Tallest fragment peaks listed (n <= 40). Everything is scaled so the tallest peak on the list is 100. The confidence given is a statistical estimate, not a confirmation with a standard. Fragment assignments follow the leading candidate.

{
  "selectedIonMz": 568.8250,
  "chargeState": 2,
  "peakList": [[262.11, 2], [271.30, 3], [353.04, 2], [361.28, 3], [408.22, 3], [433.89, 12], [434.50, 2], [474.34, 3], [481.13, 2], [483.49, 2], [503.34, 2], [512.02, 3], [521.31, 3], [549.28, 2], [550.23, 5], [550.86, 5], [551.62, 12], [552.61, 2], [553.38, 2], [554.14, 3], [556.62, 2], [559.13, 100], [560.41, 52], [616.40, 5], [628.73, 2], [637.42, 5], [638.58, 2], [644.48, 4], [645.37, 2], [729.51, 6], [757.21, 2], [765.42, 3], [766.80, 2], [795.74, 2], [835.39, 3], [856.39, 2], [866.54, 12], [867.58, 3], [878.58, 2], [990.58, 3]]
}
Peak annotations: 729.51 y6, 866.54 y7 +H, 433.89 y7++, 512.02 y9++ +GV, 271.30 b3 +NGV, 408.22 b4 +H, 521.31 b5 +I, 990.58 b9, 867.58 y7 iso1
Peptide: NGVHIINLEK
Estimated confidence: 0.99
Elemental formula: C50H85N15O15
Theoretical neutral mass: 1135.6350 Da
Mass error: +0.4 ppm
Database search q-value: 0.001
Observed mass: 1135.635 Da

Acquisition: The study's record names Bathymodiolus thermophilus and Bathymodiolus azoricus. The sample: material: gill tissue. Digestion enzyme: trypsin. Fragment m/z values are accurate only to about 0.5.